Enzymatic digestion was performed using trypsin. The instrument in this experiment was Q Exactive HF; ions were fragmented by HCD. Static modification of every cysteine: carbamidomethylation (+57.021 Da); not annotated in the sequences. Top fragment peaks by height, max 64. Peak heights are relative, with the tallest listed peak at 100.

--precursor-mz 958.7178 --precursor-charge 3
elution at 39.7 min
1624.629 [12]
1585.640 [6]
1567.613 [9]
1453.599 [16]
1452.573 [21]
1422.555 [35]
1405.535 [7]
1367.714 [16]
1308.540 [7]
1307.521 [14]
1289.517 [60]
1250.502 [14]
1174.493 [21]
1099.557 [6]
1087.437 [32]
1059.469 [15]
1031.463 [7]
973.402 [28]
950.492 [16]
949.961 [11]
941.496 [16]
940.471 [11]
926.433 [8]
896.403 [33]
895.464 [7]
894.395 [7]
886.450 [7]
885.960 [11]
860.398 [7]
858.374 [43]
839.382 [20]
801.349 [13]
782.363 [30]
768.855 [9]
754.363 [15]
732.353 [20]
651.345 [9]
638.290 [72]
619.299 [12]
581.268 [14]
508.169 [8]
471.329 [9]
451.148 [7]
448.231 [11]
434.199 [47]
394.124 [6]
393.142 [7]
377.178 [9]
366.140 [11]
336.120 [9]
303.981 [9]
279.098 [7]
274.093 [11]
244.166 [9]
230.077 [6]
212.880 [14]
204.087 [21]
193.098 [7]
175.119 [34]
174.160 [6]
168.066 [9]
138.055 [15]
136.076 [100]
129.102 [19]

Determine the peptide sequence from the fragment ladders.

Precursor m/z = 958.7178, charge = 3+, neutral mass = 2873.132 Da.

y ladder from the C-terminus, baseline water + proton = 19.018:
y1 175.119: +156.101 = R
y3 377.178: +202.059 = a gap that may be A + M, or D + S (this step gives no order)
y4 434.199: +57.021 = G
y5 581.268: +147.069 = F
y6 638.290: +57.022 = G
y7 801.349: +163.059 = Y
y8 858.374: +57.025 = G
y9 973.402: +115.028 = D
y10 1087.437: +114.035 = N
y11 1250.502: +163.065 = Y
y12 1307.521: +57.019 = G
y13 1422.555: +115.034 = tentatively D
Taking the last y ion from MH+ leaves 1451.58 = a gap, not read here

For the b series, read from the N-terminus and start from a proton (1.007):
b 448.231: +447.224 = a gap, not read here
b 619.299: +171.068 = a gap that may be G + N (this step gives no order)
b 782.363: +163.064 = Y
b 839.382: +57.019 = G
b 896.403: +57.021 = G
b 1059.469: +163.066 = Y
b 1174.493: +115.024 = D
b 1289.517: +115.024 = D
b 1452.573: +163.056 = Y
b 1567.613: +115.040 = tentatively D
b 1624.629: +57.016 = G

From these steps alone: <447.224><171.068>YGGYDDY<115.040>GYNDGYGFG<202.059>R.

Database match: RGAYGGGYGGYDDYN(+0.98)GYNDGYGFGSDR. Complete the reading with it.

RGAY weighs 447.223, for the gap of 447.224.
GGG weighs 171.064, for the gap of 171.068.
N(+0.98) weighs 115.027, for the gap of 115.040.
SD weighs 202.059, for the gap of 202.059.
Its calculated mass is 2873.123 Da, and the precursor gives 2873.132.

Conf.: high, 99%
What each peak is: 136.076 -> immonium Y, 175.119 -> y1, 230.077 -> int(ND), 279.098 -> int(YD), 336.120 -> int(GYD), 377.178 -> y3, 393.142 -> int(YND), 394.124 -> int(YDD), 434.199 -> y4, 448.231 -> b4, 451.148 -> int(GYDD), 581.268 -> y5, 619.299 -> b7, 638.290 -> y6, 754.363 -> a8, 782.363 -> b8, 801.349 -> y7, 839.382 -> b9, 858.374 -> y8, 896.403 -> b10, 973.402 -> y9, 1031.463 -> a11, 1059.469 -> b11, 1087.437 -> y10, 1174.493 -> b12, 1250.502 -> y11, 1289.517 -> b13, 1307.521 -> y12, 1405.535 -> y13-NH3, 1422.555 -> y13, 1452.573 -> b14, 1567.613 -> b15, 1624.629 -> b16